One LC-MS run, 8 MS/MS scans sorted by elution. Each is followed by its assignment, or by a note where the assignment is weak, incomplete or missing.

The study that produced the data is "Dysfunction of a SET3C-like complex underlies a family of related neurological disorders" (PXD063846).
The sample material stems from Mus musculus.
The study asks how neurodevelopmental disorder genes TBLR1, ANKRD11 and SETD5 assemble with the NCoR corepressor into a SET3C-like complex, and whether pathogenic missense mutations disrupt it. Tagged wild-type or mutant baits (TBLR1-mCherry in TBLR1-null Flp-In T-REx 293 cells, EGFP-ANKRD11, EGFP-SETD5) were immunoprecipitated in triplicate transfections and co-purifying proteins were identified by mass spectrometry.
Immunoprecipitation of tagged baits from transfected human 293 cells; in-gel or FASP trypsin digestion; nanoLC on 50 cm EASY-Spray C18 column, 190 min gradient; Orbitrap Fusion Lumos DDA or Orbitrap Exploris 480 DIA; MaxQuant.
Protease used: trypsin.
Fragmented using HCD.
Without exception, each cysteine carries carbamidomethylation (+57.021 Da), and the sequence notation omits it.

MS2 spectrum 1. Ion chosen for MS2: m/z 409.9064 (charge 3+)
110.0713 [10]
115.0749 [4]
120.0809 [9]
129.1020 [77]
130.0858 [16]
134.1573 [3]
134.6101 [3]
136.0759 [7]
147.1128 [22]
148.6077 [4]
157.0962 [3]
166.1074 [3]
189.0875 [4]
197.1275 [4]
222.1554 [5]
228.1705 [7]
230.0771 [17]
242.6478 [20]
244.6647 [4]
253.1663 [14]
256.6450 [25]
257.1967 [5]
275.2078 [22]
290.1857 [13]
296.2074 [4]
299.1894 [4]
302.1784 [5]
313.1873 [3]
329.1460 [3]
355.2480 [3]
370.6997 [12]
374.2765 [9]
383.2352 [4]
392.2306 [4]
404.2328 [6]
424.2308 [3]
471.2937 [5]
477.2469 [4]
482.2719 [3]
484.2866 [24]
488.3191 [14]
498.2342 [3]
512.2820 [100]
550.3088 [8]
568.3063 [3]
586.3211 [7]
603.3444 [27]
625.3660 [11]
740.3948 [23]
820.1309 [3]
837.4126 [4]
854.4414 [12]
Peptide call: none found

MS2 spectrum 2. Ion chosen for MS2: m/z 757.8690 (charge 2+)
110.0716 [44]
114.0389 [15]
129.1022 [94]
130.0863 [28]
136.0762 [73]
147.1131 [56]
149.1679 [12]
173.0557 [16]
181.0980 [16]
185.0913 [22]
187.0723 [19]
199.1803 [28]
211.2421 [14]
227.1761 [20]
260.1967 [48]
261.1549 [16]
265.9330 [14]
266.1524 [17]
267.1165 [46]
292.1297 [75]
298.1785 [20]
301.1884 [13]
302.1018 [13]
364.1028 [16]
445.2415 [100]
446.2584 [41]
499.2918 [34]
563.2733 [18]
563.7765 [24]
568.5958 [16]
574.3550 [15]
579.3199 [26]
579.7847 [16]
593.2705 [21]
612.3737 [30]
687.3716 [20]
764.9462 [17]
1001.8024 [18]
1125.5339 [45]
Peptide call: no confident match

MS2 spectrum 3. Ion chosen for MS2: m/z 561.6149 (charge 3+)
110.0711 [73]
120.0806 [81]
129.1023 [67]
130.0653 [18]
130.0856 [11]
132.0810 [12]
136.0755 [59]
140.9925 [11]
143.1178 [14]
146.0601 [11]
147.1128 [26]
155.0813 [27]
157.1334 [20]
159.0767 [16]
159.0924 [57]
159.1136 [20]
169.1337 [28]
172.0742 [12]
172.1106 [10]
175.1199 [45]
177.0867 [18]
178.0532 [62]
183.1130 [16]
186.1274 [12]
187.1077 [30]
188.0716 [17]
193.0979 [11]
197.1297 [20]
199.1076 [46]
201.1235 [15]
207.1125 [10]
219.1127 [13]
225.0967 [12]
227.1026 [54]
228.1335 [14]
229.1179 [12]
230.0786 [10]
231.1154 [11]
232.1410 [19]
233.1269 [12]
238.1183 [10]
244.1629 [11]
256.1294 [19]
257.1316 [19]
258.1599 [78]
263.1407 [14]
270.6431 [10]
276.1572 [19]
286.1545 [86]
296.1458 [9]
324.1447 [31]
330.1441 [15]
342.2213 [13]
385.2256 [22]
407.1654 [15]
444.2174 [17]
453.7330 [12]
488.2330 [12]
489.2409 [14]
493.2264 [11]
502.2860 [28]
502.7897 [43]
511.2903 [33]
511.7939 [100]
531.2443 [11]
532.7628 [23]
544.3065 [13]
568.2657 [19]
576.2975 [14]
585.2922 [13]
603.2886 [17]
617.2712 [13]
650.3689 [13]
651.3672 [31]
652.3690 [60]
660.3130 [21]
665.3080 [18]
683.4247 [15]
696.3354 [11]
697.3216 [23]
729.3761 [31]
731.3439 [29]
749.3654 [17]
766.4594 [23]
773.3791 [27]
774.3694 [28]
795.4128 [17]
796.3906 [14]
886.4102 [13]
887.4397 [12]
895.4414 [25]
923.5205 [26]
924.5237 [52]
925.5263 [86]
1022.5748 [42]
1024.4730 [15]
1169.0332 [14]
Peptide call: unidentified

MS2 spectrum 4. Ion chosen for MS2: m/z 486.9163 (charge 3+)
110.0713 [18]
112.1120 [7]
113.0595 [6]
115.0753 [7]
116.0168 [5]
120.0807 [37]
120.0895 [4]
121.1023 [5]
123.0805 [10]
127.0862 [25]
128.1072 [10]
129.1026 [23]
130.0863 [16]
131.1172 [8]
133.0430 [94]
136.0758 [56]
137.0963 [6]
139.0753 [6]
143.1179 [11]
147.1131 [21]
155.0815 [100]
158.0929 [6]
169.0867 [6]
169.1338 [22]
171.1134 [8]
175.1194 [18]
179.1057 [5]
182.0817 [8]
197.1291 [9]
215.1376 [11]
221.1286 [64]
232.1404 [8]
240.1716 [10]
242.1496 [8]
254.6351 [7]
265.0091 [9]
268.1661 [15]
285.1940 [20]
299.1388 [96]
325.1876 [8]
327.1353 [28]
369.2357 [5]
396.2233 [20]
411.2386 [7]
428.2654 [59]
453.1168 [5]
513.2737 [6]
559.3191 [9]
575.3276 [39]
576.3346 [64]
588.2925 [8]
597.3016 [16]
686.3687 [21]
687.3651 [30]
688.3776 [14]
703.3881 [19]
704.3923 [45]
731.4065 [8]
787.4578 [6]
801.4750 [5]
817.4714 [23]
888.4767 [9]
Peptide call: unidentified

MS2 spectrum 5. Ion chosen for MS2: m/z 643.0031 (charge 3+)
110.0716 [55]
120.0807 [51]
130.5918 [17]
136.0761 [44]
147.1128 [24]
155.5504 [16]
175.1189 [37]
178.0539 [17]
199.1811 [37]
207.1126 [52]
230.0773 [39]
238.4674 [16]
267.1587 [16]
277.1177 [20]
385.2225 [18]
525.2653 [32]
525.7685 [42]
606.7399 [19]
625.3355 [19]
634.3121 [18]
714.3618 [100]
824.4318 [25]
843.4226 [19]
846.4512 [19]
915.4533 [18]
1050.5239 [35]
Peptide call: not identified

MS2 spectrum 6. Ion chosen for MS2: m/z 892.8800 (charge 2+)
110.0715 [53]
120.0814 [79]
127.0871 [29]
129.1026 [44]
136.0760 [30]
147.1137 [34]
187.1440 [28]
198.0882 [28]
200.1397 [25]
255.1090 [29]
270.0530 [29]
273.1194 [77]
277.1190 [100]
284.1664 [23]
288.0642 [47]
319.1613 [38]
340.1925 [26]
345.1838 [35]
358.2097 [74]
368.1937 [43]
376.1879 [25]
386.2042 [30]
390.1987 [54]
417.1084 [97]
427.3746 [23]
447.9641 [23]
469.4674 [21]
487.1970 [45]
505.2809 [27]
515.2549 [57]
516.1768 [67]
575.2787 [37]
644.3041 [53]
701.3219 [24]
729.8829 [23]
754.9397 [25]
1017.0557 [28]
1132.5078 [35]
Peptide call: not identified

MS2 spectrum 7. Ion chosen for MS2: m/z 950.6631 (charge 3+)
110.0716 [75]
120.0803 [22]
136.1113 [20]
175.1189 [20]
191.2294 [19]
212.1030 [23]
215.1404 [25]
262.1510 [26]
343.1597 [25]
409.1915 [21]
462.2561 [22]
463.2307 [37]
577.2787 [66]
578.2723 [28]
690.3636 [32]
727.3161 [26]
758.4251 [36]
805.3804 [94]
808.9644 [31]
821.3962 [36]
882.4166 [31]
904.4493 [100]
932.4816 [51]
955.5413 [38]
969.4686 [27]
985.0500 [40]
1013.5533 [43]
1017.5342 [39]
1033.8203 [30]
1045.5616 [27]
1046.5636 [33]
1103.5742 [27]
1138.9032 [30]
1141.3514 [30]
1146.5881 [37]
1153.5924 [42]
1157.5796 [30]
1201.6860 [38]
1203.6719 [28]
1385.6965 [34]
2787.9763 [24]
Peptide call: no peptide assigned

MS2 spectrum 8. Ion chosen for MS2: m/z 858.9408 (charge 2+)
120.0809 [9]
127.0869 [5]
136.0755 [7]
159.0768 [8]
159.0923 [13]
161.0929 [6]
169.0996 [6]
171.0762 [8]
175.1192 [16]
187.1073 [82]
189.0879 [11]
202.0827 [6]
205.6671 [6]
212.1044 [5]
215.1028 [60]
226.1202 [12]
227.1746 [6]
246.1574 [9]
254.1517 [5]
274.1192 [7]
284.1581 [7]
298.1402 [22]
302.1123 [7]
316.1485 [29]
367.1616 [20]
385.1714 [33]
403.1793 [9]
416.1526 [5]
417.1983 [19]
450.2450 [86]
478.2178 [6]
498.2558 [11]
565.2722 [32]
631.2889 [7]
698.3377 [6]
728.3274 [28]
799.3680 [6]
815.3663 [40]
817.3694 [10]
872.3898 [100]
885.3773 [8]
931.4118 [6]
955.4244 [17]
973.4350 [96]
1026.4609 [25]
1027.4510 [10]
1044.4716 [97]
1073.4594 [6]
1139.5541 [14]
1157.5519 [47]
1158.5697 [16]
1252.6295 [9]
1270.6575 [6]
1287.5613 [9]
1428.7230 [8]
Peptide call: none found
Seems to contain ions of: DVTSLDWNSEGTLLATGSYDGFAR (3+, m/z 859.07): y1 175.1192, b2 215.1028, y2 246.1574, b3 316.1485, b4 403.1793, y4 450.2450, y5 565.2722, b6 631.2889, y7 815.3663, b7 817.3694, y8 872.3898, b8 931.4118, y9 973.4350, y10 1044.4716, y11 1157.5519